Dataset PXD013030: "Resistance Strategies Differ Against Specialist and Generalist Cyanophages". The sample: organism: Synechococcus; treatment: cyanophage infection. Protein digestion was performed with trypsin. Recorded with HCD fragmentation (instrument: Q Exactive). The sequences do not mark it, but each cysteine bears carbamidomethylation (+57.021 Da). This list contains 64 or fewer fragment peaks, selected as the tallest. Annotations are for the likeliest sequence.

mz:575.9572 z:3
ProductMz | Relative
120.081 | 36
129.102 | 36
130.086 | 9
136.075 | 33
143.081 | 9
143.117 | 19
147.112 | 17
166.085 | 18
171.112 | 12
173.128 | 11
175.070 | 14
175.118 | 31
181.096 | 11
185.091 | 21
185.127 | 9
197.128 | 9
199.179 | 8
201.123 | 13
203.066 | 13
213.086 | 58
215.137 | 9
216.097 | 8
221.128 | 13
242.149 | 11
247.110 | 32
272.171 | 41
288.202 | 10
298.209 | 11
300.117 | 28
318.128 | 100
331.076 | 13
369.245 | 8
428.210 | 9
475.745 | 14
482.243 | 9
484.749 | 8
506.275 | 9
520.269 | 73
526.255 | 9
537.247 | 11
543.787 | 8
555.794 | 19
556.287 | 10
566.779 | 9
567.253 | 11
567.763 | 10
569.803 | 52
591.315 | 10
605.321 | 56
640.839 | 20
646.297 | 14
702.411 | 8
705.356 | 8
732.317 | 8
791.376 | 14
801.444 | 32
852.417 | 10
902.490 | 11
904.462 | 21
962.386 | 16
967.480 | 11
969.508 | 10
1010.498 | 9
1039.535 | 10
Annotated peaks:
mz,ion
120.081,b2-H2O++
203.066,y2-H2O+
242.149,int AVA
300.117,y3-H2O+
318.128,y3+
428.210,b7++
475.745,b8-H2O++
484.749,b8++
520.269,b9++
569.803,b10++
605.321,b11++
640.839,b12++
1039.535,b9+
Interpretation: KQTCHISIAVAAQPDS
Confidence: 90%
Next best: nothing close
Modified residues: only the fixed ones; Elemental formula: C72H120N22O25S; Calculated monoisotopic mass: 1724.8516 Da; Error: -1.0 ppm; Explained intensity: 36%; Bond coverage: 7 of 15; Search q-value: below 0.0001; Order not fixed by the main ion series: K1-S7, P14-S16